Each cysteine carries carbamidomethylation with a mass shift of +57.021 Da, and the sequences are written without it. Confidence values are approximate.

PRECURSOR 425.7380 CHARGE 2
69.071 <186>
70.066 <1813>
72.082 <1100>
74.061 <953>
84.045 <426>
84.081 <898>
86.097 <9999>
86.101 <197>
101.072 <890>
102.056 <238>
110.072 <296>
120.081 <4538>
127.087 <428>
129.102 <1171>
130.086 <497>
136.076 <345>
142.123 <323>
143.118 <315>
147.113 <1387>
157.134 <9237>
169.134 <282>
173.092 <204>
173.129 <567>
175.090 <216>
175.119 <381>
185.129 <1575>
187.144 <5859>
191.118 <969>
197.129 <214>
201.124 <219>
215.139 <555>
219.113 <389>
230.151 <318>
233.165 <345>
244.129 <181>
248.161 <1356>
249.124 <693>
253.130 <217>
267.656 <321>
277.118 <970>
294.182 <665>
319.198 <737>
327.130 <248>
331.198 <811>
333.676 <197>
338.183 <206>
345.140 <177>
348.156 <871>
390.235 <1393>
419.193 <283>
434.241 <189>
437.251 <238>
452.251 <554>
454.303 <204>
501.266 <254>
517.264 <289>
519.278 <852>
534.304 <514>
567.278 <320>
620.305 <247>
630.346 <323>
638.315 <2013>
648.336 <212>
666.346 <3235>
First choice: AIFEAATK
Est. probability: 99%
PTMs: none
Formula: C39H63N9O12
Calculated monoisotopic mass: 849.4596 Da
Precursor error: +2.1 ppm
Matched intensity: 65%
Bond coverage: 6 of 7
Peak identities:
ion	m/z
imm L/I	86.097
a2	157.134
imm F	120.081
y6	666.346
b2	185.129
y4	390.235
y1	147.113
y2	248.161
y1-H2O	129.102
int(FE)	277.118
imm T	74.061
imm K-NH3	84.081
int(FEA)	348.156
y5	519.278
y3	319.198
int(FE-CO)	249.124
y1-NH3	130.086
imm E-H2O	84.045
y2-H2O	230.151
int(FEAA)	419.193
y5-H2O	501.266
imm E	102.056
y6-H2O	648.336
int(AT)	173.092
y6^2	333.676
int(AAT)	244.129

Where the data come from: Protease used: trypsin. The peptide ions were fragmented by HCD.